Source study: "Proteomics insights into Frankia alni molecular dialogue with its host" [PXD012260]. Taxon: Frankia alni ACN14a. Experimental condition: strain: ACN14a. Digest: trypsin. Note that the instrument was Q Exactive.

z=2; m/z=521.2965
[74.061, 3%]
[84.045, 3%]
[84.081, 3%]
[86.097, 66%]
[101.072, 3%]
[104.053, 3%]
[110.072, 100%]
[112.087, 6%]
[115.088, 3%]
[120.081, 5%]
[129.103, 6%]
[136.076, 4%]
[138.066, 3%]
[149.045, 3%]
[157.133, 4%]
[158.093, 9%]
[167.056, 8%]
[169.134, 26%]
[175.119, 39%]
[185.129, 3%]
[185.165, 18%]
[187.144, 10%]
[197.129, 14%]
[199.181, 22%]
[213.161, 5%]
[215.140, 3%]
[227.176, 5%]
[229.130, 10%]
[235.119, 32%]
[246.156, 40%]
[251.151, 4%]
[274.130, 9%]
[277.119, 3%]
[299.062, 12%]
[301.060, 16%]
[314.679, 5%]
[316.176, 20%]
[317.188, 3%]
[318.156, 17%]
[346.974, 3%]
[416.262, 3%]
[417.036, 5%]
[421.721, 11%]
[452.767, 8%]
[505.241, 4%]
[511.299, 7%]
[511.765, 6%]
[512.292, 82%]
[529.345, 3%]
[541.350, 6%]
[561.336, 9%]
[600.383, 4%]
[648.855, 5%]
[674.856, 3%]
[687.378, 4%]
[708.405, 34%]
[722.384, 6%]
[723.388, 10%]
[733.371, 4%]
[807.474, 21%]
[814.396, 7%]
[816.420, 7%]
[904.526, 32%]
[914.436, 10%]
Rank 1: HPVFTLTAR
Probability correct: 99%
PTMs: none
Formula: C48H76N14O12
Calculated monoisotopic mass: 1040.5767 Da
Mass error: +1.7 ppm
Share of listed intensity explained: 67%
Backbone bonds with an ion: 6 of 8
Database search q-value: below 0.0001
From protein: Deazaflavin-dependent nitroreductase (FRAAL5133, Q0RFH0)
Location: 153-161
Taxon: Frankia alni
What each peak is: y1 +R at 175.119; y2 +A at 246.156; y5 +TLT at 561.336; y6 +F at 708.405; y7 +V at 807.474; y8 +P at 904.526; y8^2+ at 452.767; b2 +HP at 235.119; y1-17 at 158.093; y2-17 at 229.130; b3-18 at 316.176; precursor-18^2+ at 512.292; int. PV-28 at 169.134; int. TL-28 at 187.144; int. PV at 197.129; int. TL at 215.140; imm. T at 74.061; imm. L/I at 86.097; imm. H at 110.072; imm. R-17 at 112.087; imm. F at 120.081